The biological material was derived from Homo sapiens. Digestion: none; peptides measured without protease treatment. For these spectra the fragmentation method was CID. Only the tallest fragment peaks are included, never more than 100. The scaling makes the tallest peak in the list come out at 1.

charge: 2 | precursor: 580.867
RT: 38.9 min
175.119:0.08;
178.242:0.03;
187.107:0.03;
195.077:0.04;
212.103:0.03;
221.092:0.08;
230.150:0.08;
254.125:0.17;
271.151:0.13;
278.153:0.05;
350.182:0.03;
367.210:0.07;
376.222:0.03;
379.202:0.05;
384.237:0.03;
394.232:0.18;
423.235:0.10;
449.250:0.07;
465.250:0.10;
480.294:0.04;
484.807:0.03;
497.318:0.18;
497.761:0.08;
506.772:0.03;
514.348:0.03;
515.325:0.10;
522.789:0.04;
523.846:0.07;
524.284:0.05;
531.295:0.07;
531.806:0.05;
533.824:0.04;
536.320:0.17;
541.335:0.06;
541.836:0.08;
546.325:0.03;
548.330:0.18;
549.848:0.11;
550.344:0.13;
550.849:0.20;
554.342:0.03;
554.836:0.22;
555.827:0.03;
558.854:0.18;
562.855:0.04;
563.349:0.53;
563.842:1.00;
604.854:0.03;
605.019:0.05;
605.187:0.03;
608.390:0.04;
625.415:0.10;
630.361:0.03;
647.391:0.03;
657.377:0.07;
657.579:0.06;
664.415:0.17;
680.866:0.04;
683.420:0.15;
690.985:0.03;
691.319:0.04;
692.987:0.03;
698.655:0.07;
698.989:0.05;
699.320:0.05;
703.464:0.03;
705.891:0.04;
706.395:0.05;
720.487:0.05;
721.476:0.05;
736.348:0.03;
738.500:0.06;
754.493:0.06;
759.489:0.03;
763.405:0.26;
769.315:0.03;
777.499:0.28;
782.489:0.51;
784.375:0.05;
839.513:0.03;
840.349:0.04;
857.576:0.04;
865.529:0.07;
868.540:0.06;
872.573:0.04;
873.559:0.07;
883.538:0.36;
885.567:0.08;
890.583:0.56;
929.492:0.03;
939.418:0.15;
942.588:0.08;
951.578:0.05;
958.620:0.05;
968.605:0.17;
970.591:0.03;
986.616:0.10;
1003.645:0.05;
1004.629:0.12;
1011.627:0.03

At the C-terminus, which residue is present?
It is arginine (R).

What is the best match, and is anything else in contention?
NRLLKLFTR
Confidence in the match: 99%

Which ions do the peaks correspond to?
y7 (890.583) | y6 (777.499) | b4 (497.318) | y5 (664.415) | y4 (536.320) | b8-H2O (968.605) | b2-NH3 (254.125) | b2 (271.151) | b5 (625.415) | y3 (423.235) | b8 (986.616) | b7 (885.567) | y1 (175.119) | y8(2+) (523.846) | b3-NH3 (367.210) | y7-NH3 (873.559) | b7-NH3 (868.540) | b6 (738.500) | b6-H2O (720.487) | b6-NH3 (721.476) | a8 (958.620) | y7-H2O (872.573) | b4-NH3 (480.294) | b5-NH3 (608.390) | a7 (857.576) | b3 (384.237) | y5-NH3 (647.391) | b8-H2O(2+) (484.807) | y6-H2O (759.489)
Likely also present: GRILSGVVTKM (2+, m/z 580.84): y2 (278.153) | y3 (379.202) | b7 (683.420) | b8 (782.489) | b9 (883.538) | b10 (1011.627)